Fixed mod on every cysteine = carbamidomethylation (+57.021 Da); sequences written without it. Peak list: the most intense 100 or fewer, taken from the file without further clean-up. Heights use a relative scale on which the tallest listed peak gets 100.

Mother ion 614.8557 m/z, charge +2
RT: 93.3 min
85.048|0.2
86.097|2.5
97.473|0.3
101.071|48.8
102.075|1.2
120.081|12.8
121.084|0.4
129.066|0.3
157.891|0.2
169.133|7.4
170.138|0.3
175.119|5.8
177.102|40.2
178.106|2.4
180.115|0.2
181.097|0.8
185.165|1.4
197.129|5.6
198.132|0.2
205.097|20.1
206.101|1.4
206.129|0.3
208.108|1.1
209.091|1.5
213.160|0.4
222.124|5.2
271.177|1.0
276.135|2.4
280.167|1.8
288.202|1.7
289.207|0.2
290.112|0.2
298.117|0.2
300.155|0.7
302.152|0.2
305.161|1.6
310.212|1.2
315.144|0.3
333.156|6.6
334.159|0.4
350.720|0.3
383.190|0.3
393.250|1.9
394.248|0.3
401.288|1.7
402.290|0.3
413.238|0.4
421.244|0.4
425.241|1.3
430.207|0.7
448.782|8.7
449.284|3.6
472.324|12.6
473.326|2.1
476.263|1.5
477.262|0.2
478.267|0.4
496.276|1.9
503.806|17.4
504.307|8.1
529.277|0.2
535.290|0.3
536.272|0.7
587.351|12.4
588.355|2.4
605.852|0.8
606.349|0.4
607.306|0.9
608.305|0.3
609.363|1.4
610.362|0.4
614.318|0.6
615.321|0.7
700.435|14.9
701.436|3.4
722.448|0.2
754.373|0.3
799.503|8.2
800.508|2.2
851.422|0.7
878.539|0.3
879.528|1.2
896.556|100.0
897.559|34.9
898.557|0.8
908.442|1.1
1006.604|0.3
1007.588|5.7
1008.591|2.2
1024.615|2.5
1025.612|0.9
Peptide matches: {"GFQPVLDAIIR": "toss-up, 50%", "GFQPVIDAIIR": "toss-up, 50%"}
Neutral mass: 1227.697 Da
Interpreted peaks for the first candidate:
ion	m/z
imm(L/I)	86.097
imm(Q)	101.071
imm(Q)+i	102.075
imm(F)	120.081
imm(F)+i	121.084
PV-28 internal	169.133
PV-28 internal+i	170.138
y1	175.119
a2	177.102
a2+i	178.106
VL-28 internal	185.165
PV internal	197.129
PV internal+i	198.132
b2	205.097
b2+i	206.101
VL internal	213.160
y2-17	271.177
FQ internal	276.135
y2	288.202
y2+i	289.207
LDA internal	300.155
a3	305.161
PVL internal	310.212
b3-18	315.144
b3	333.156
b3+i	334.159
y6^2	350.720
y3	401.288
y3+i	402.290
LDAI internal	413.238
PVLD internal	425.241
b4	430.207
y8^2	448.782
y8^2+i	449.284
y4	472.324
y4+i	473.326
PVLDA internal	496.276
y9-18^2	503.806
y9-18^2+i	504.307
b5	529.277
y5	587.351
y5+i	588.355
prec-18^2	605.852
prec-18^2+i	606.349
PVLDAI internal	609.363
PVLDAI internal+i	610.362
y6	700.435
y6+i	701.436
y7	799.503
y7+i	800.508
y8-18	878.539
y8-17	879.528
y8	896.556
y8+i	897.559
y8+2i	898.557
y9-18	1006.604
y9-17	1007.588
y9-17+i	1008.591
y9	1024.615
y9+i	1025.612

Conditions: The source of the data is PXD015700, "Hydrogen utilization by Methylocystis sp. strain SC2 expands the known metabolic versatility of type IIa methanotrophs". The sample was taken from Methylocystis hydrogenophila. The study tests whether the type IIa methanotroph Methylocystis sp. strain SC2 can use hydrogen together with methane to raise biomass and protein yield. Cultures were grown at different CH4/O2 ratios with or without added H2, and their proteomes were compared by label-free proteomics. The digest was prepared with trypsin. The mass spectrometer was Q Exactive.